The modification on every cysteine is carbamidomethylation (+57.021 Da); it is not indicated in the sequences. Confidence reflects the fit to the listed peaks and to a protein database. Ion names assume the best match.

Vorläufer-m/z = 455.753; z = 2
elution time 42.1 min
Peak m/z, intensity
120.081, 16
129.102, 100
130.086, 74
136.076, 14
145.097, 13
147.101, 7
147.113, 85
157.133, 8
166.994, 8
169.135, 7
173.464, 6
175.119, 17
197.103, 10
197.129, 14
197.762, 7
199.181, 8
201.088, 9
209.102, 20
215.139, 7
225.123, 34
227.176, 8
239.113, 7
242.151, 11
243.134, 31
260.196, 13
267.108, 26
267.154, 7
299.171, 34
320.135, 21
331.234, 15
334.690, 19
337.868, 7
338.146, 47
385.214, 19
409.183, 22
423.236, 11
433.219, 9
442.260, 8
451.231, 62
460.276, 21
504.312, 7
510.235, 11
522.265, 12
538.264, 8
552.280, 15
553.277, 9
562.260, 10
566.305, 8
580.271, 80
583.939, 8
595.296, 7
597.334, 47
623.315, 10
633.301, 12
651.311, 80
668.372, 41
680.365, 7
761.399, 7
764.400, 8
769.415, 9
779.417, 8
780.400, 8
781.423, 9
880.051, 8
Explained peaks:
* 147.113 = y1
* 260.196 = y2
* 331.234 = y3
* 460.276 = y4
* 597.334 = y5
* 299.171 = y5++
* 201.088 = b2
* 451.231 = b4
* 580.271 = b5
* 651.311 = b6
* 764.400 = b7
* 129.102 = y1-H2O
* 130.086 = y1-NH3
* 442.260 = y4-H2O
* 433.219 = b4-H2O
* 562.260 = b5-H2O
* 633.301 = b6-H2O
* 423.236 = a4
* 552.280 = a5
* 623.315 = a6
* 239.113 = internal HE-CO
* 267.108 = internal HE
* 320.135 = internal HEA-H2O
* 338.146 = internal HEA
Likeliest peptide: EALHEALK (prob. 50%) / EALHELAK (prob. 25%)
The order of two neighbouring residues is in doubt.
Observed mass: 909.491 Da

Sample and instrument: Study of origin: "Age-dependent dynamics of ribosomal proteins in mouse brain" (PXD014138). organism=Mus musculus. Sample details: strain: CD-1 IGS. Peptides were produced with trypsin as the protease. Spectrometer: Orbitrap Fusion.